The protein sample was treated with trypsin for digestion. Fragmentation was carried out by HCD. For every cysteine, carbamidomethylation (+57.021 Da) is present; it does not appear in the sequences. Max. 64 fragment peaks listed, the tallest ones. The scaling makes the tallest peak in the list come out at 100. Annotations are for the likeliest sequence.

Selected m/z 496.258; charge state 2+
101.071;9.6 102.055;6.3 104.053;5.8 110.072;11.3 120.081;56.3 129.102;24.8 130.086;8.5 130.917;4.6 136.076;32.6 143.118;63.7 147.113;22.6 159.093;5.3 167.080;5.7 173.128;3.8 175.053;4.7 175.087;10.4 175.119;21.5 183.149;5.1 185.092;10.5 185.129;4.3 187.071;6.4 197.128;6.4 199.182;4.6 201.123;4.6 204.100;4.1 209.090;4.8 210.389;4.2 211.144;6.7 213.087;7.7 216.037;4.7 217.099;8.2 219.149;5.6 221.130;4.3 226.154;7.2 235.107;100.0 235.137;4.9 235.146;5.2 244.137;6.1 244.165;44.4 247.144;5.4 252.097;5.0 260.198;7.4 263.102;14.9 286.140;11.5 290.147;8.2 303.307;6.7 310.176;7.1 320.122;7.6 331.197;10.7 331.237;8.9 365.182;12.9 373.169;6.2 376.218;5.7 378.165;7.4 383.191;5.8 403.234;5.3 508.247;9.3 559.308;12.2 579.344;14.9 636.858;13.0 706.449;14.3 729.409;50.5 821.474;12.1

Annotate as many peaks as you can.
147.113 (y1), 244.165 (y2), 331.197 (y3), 559.308 (y5), 729.409 (y7), 263.102 (b2), 320.122 (b3), 129.102 (y1-H2O), 130.086 (y1-NH3), 226.154 (y2-H2O), 235.107 (a2), 286.140 (internal GID), 120.081 (immonium F)

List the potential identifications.
* DFGIDLSPK (confidence 0.99)

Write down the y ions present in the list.
y1, y2, y3, y5 and y7.

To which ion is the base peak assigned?
m/z 235.107 is identified as a2, representing the first 2 residues (DF), charge 1+, minus CO.

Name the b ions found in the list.
b2 and b3.

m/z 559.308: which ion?
m/z: 559.308 | Ion: y5 | Description: the last 5 residues (DLSPK), charge 1+